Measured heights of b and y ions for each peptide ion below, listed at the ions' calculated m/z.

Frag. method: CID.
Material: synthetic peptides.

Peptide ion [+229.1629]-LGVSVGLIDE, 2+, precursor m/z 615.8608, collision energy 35
pic 263.09 intensité 6080 <y2>
pic 343.25 intensité 515 <b1>
pic 376.17 intensité 4534 <y3>
pic 400.28 intensité 206 <b2>
pic 489.26 intensité 412 <y4>
pic 499.34 intensité 3093 <b3>
pic 546.28 intensité 3196 <y5>
pic 586.38 intensité 2267 <b4>
pic 645.35 intensité 1856 <y6>
pic 685.44 intensité 4019 <b5>
pic 732.38 intensité 2370 <y7>
pic 742.47 intensité 1237 <b6>
pic 831.45 intensité 103 <y8>
pic 855.55 intensité 8968 <b7>
pic 888.47 intensité 412 <y9>
pic 968.63 intensité 10000 <b8>
pic 1083.66 intensité 1030 <b9>

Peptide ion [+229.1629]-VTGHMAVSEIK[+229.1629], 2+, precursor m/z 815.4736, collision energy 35
pic 329.24 intensité 3704 <b1>
pic 376.28 intensité 9629 <y1>
pic 378.21 intensité 370 <b5++>
pic 413.73 intensité 370 <b6++>
pic 430.29 intensité 2037 <b2>
pic 463.26 intensité 555 <b7++>
pic 487.31 intensité 2593 <b3>
pic 489.36 intensité 9072 <y2>
pic 503.79 intensité 926 <y7++>
pic 506.78 intensité 370 <b8++>
pic 571.30 intensité 741 <b9++>
pic 572.32 intensité 926 <y8++>
pic 600.83 intensité 555 <y9++>
pic 618.40 intensité 3333 <y3>
pic 624.37 intensité 5928 <b4>
pic 627.84 intensité 555 <b10++>
pic 651.36 intensité 926 <y10++>
pic 705.43 intensité 10000 <y4>
pic 755.41 intensité 8149 <b5>
pic 804.50 intensité 3147 <y5>
pic 826.44 intensité 4260 <b6>
pic 875.54 intensité 8887 <y6>
pic 925.51 intensité 7407 <b7>
pic 1006.58 intensité 5928 <y7>
pic 1012.54 intensité 1852 <b8>
pic 1141.59 intensité 5928 <b9>
pic 1143.64 intensité 5371 <y8>
pic 1200.66 intensité 4075 <y9>
pic 1254.67 intensité 6294 <b10>
pic 1301.71 intensité 8335 <y10>

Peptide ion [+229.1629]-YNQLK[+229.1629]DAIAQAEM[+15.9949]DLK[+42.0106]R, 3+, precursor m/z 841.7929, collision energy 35
pic 345.22 intensité 500 <y2>
pic 393.23 intensité 600 <b1>
pic 458.31 intensité 3601 <y3>
pic 507.28 intensité 400 <b2>
pic 553.34 intensité 1700 <b5++>
pic 560.28 intensité 400 <y9++>
pic 573.34 intensité 500 <y4>
pic 610.86 intensité 10000 <b6++>
pic 635.34 intensité 400 <b3>
pic 646.37 intensité 2900 <b7++>
pic 652.34 intensité 200 <y11++>
pic 702.92 intensité 6401 <b8++>
pic 709.85 intensité 200 <y12++>
pic 720.37 intensité 1000 <y5>
pic 738.43 intensité 4500 <b9++>
pic 748.42 intensité 800 <b4>
pic 802.46 intensité 5801 <b10++>
pic 849.41 intensité 100 <y6>
pic 888.48 intensité 500 <y13++>
pic 902.50 intensité 4199 <b12++>
pic 920.45 intensité 1300 <y7>
pic 945.02 intensité 500 <y14++>
pic 976.02 intensité 300 <b13++>
pic 1009.05 intensité 700 <y15++>
pic 1033.54 intensité 2900 <b14++>
pic 1048.51 intensité 1200 <y8>
pic 1066.07 intensité 1200 <y16++>
pic 1090.08 intensité 200 <b15++>
pic 1119.55 intensité 1300 <y9>
pic 1175.13 intensité 2300 <b16++>
pic 1220.70 intensité 400 <b6>
pic 1232.63 intensité 100 <y10>
pic 1303.67 intensité 2100 <y11>
pic 1404.83 intensité 300 <b8>
pic 1475.86 intensité 200 <b9>